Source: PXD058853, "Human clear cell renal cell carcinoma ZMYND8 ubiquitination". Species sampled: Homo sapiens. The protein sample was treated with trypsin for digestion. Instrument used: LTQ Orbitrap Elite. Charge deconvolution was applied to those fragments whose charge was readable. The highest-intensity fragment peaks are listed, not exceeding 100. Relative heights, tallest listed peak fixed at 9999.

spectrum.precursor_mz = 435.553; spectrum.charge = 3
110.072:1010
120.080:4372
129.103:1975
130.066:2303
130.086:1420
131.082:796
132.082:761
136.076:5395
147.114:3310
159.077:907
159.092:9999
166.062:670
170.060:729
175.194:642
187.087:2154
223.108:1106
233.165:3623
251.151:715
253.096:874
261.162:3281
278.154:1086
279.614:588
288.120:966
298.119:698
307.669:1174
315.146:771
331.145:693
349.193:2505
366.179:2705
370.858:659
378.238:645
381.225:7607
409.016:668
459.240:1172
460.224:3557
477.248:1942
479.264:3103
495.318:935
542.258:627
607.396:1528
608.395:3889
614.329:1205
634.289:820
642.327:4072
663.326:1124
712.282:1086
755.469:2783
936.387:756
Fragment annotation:
ion	m/z
y(1)	147.114
y(2)	278.154
y(3)	349.193
y(4)	477.248
y(5)	663.326
b(2)	251.151
b(3)	366.179
b(4)	479.264
b(5)	642.327
y(1)-H2O	129.103
y(1)-NH3	130.086
y(4)-H2O	459.240
y(4)-NH3	460.224
a(5)	614.329
int. HD	253.096
int. WQ	315.146
int. QAM	331.145
immonium H	110.072
immonium Y	136.076
immonium W	159.092
Putative peptide: LHDLYWQAMK (prob. 99%)
Chemical formula: C61H89N15O15S; Calculated mass: 1303.6383 Da; Bond coverage: 8 of 9; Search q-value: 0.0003; Protein: Myb-binding protein 1A (MYBBP1A, Q9BQG0); Position in protein: 1131-1140; Taxon: Homo sapiens